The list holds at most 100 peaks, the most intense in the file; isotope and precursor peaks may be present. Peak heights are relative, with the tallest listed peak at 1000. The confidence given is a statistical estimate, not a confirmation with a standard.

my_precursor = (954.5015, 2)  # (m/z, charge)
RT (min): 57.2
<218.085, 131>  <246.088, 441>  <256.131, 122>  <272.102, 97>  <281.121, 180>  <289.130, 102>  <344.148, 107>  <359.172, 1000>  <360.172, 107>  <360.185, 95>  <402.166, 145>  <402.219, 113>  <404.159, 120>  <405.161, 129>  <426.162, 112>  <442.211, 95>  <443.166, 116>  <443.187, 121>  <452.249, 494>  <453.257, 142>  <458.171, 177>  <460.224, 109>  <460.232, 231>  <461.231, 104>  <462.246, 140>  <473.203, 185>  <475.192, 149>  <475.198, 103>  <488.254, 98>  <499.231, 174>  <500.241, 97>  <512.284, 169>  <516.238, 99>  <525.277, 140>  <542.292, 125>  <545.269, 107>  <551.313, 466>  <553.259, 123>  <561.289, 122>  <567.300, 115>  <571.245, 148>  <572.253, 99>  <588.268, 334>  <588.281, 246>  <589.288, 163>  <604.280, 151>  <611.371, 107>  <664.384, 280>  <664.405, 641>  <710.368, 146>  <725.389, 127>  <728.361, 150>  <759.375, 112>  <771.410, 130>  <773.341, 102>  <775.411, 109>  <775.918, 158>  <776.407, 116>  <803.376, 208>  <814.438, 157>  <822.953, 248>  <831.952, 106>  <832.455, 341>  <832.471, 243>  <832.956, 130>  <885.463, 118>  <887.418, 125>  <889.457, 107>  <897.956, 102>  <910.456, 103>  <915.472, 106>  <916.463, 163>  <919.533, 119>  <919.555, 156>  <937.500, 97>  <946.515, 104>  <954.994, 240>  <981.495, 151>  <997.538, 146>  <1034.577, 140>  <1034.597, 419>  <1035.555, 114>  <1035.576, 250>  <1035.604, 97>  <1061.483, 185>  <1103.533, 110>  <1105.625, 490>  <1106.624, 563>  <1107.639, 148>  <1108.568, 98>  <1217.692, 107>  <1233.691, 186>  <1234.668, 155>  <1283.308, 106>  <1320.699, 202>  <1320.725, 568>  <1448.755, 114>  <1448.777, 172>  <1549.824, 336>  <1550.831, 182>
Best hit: NMITGASQADAAILVFSAK - 99%
Molecular formula: C83H138N22O27S; Theoretical neutral mass: 1906.9822 Da; Share of listed intensity explained: 45%; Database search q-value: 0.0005; Measured neutral mass: 1906.988 Da; Order not shown by the fragments: N1-M2, G5-A6, A11-I13, F16-K19
Fragment assignments:
246.088,b2
359.172,b3
360.172,b3 isotope
442.211,b4-H2O
452.249,y4
460.224,b4
499.231,b5-H2O
551.313,y5
571.245,b6-NH3
572.253,b6-NH3 isotope
588.281,b6
589.288,b6 isotope
664.405,y6
775.411,y16++
775.918,y16++ isotope
803.376,b8
822.953,y17-H2O++
831.952,y17++
919.555,y9
1034.597,y10
1035.604,y10 isotope
1105.625,y11
1106.624,y11 isotope
1233.691,y12
1320.725,y13
1448.777,y15
1549.824,y16
1550.831,y16 isotope

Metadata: The sample was prepared from Candidatus Lokiarchaeum ossiferum. Sample details: material: formaldehyde-crosslinked cell lysate; treatment: IgG beads (control); extract: immunoprecipitation, on-bead digest. Digestion: trypsin. The peptides were measured on timsTOF HT.